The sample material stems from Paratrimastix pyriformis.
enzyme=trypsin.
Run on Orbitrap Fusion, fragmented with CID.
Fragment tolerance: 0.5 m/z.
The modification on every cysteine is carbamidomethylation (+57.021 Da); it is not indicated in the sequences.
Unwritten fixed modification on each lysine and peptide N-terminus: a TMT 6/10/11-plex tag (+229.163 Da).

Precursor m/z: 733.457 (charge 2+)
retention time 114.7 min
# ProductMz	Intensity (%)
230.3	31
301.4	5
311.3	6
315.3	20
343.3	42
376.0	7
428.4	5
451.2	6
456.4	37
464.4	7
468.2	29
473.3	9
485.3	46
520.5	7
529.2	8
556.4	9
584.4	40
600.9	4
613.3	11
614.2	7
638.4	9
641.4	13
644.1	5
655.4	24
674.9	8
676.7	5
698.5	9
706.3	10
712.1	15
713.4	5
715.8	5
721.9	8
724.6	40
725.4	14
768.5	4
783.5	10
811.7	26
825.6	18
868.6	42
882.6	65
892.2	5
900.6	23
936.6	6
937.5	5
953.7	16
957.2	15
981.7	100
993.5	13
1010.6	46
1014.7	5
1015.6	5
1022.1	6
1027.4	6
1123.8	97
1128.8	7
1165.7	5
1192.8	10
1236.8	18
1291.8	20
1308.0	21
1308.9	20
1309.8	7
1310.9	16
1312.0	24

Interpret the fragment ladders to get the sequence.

At charge 2+, a precursor m/z of 733.457 gives a neutral mass of 1464.899 Da.

y ladder, starting at 19.018 for water plus a proton, read from the C-terminus:
y(n) 485.3: +466.3 = unidentified residues
y(n) 655.4: +170.1 = a mass that would fit A + V, or G + L/I
y(n) 768.5: +113.1 = L/I
y(n) 825.6: +57.1 = G
y(n) 882.6: +57.0 = G
y(n) 1010.6: +128.0 = Q
y(n) 1123.8: +113.2 = L/I
MH+ exceeds the last y ion by 342.1, corresponding to L/I with the terminal +229.16

The b series is read from the N-terminus and starts from a proton (1.007):
b1 343.3: +342.3 = L/I with the terminal +229.16
b2 456.4: +113.1 = L/I
b3 584.4: +128.0 = Q
b4 641.4: +57.0 = G
b5 698.5: +57.1 = G
b6 811.7: +113.2 = L/I
b7 868.6: +56.9 = G
b8 981.7: +113.1 = L/I
b10 1192.8: +211.1 = a mass that would fit N + P
b11 1291.8: +99.0 = V
Going from the last b ion to the whole peptide (MH+ minus water): 156.1 = R

Partial sequence: LLQGGLGL<gap 211.1>VR. Mass does not tell L from I, so L stands for either.

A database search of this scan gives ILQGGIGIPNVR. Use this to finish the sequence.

PN accounts for the 211.1 gap (calc. 211.096).
Total: 1464.898 Da calculated, 1464.899 Da from the precursor.

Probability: 99%
Labelled peaks:
  981.7 b8+
  1123.8 y11+
  882.6 y9+
  1010.6 y10+
  485.3 y4+
  868.6 b7+
  343.3 b1+
  584.4 b3+
  724.6 precursor-H2O++
  456.4 b2+
  811.7 b6+
  655.4 y6+
  315.3 a1+
  1291.8 b11+
  825.6 y8+
  953.7 a8+
  641.4 b4+
  1192.8 b10+
  783.5 a6+
  556.4 a3+
  638.4 y6-NH3+
  698.5 b5+
  428.4 a2+
  768.5 y7+